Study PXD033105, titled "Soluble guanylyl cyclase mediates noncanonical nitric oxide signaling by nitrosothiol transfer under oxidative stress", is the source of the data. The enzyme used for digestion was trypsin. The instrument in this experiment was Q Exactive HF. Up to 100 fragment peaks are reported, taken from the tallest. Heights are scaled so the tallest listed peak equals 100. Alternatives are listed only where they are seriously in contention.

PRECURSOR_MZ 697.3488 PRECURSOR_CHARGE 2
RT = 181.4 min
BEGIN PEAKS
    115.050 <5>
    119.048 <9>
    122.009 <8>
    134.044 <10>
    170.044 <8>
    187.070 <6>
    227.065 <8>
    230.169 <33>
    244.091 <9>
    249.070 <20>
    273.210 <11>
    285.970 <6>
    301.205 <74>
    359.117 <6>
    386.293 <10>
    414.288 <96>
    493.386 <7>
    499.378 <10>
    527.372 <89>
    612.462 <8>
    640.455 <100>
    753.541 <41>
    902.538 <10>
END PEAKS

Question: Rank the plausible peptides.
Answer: [TMT6plex]-ALLLLC[Methylthio]GGEDD (confidence 99%)

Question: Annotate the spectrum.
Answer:
  115.050 int. GG
  134.044 y1
  187.070 int. GE
  230.169 tag ion
  244.091 int. GGE
  249.070 y2
  273.210 a1
  301.205 b1
  359.117 int. GGED
  386.293 a2
  414.288 b2
  499.378 a3
  527.372 b3
  612.462 a4
  640.455 b4
  753.541 b5
  902.538 b6